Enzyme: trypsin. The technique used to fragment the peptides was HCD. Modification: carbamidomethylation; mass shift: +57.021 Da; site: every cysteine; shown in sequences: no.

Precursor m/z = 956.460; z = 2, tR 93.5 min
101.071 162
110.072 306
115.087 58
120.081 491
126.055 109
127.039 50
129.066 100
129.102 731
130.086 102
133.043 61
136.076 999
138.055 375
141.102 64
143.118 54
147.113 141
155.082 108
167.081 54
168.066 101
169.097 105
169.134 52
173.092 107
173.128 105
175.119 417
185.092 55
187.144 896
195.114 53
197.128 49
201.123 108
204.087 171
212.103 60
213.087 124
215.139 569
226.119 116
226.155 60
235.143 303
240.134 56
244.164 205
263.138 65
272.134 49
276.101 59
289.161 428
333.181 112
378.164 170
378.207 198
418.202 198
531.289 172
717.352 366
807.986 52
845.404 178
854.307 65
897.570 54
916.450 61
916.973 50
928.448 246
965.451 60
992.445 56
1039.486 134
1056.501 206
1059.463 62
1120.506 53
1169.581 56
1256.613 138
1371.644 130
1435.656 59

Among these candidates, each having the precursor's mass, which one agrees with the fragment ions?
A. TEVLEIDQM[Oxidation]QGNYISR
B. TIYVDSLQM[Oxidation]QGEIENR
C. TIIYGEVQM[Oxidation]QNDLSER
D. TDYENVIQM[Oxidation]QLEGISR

TIYVDSLQM[Oxidation]QGEIENR, candidate B. Matched fragment ions of the b and y series: 2 for A, 11 for B, 2 for C and 1 for D.

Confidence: very strong, 99%
Ions assigned:
| m/z | ion |
|---|---|
| 101.07 | imm Q |
| 136.08 | imm Y |
| 173.13 | int. SL-CO |
| 175.12 | y1+ |
| 187.14 | a2+ |
| 197.13 | b2-H2O+ |
| 201.12 | int. SL |
| 215.14 | b2+ |
| 235.14 | int. YV-CO |
| 263.14 | int. YV |
| 272.13 | y2-NH3+ |
| 276.10 | int. QM[Oxidation] |
| 289.16 | y2+ |
| 378.16 | int. YVD |
| 378.21 | b3+ |
| 418.20 | y3+ |
| 531.29 | y4+ |
| 717.35 | y6+ |
| 845.40 | y7+ |
| 928.45 | y8-CH4SO+ |
| 992.45 | y8+ |
| 1056.50 | y9-CH4SO+ |
| 1120.51 | y9+ |
| 1371.64 | y12-CH4SO+ |
| 1435.66 | y12+ |